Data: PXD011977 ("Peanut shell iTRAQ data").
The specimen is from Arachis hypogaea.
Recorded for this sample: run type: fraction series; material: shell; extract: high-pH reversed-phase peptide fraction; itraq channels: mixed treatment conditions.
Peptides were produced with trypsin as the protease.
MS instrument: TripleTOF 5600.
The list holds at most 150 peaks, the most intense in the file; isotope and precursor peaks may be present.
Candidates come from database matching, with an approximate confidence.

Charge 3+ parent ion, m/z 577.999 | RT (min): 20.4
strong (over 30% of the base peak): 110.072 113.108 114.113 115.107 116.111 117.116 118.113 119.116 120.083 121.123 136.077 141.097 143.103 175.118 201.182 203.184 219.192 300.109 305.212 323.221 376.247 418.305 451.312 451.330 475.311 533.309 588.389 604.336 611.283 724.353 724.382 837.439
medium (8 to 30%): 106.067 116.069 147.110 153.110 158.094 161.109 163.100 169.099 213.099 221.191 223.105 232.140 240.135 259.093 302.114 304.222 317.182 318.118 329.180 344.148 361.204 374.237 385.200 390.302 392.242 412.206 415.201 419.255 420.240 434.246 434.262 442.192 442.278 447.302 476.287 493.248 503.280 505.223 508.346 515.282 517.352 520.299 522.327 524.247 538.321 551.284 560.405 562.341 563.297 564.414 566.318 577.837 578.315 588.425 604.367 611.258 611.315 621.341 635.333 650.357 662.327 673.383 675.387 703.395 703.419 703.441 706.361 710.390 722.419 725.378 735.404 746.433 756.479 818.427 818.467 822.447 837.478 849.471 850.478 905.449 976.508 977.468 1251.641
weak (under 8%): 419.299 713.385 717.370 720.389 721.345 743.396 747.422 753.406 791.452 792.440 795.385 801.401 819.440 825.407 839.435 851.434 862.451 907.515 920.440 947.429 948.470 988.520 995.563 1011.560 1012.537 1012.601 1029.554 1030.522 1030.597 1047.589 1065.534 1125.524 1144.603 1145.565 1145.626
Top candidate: [iTRAQ8plex]-AVLPAASDVAGTSLR - high
PTMs: an iTRAQ 8-plex tag on the N-terminus; Monoisotopic mass: 1730.9834 Da; Backbone bonds with an ion: 11 of 14; Source protein: Protein SIEVE ELEMENT OCCLUSION B (Ahy_B09g097972, A0A444XQV9); Protein positions: 129-143; Species: Arachis hypogaea; Precursor neutral mass: 1730.975 Da; Residues whose order the peaks leave open: P4-A5, T12-L14
Interpreted peaks:
- b2, 475.311
- reporter ion, 115.107
- reporter ion, 118.113
- reporter ion, 116.111
- b1, 376.247
- reporter ion, 113.108
- reporter ion, 119.116
- reporter ion, 117.116
- reporter ion, 114.113
- y6, 604.336
- y5, 533.309
- b3, 588.389
- cleaved tag, 305.212
- y1, 175.118
- y1-NH3, 158.094
- y8, 818.427
- b5, 756.479
- y4, 476.287
- y9, 905.449
- y10, 976.508
- y5-H2O, 515.282
- a3, 560.405
- y7, 703.419
- b8-H2O, 1011.560
- y8-NH3, 801.401
- y11-NH3, 1030.522
- y12, 1144.603